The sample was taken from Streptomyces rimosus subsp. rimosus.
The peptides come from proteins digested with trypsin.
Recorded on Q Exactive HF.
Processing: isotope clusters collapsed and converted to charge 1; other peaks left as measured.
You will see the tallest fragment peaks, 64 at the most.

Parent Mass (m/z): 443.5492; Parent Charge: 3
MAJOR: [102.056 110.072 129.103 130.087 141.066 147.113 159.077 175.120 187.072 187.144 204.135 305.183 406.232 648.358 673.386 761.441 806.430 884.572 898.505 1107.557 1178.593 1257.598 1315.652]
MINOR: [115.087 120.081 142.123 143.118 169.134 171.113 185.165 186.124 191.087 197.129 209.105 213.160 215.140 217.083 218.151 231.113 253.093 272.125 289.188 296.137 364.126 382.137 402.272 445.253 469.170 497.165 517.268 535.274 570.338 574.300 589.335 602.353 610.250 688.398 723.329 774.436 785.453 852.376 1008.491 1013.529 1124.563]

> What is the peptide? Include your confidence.
#1 ADEDHLLETTGK, very high

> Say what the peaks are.
102.056	Imm-E
110.072	Imm-H
129.103	y1-H2O
130.087	y1-NH3
147.113	y1
159.077	a2
186.124	y2-H2O
187.072	b2
204.135	y2
305.183	y3
364.126	int. EDH-H2O
382.137	int. EDH
406.232	y4
497.165	int. DEDH
517.268	y5-H2O
535.274	y5
648.358	y6
761.441	y7
898.505	y8
1013.529	y9
1124.563	y10-H2O
1257.598	y11

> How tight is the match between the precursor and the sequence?
Calculation gives m/z 443.5491, hence an error of +0.1 ppm.

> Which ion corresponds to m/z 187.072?
The ion b2 gives the peak at m/z 187.072; it corresponds to the first 2 residues (AD), charge 1+.

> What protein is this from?
Ketol-acid reductoisomerase (NADP(+)) (ilvC, A0ABY3YYL1), residues 308 to 319.

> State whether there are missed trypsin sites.
No, none.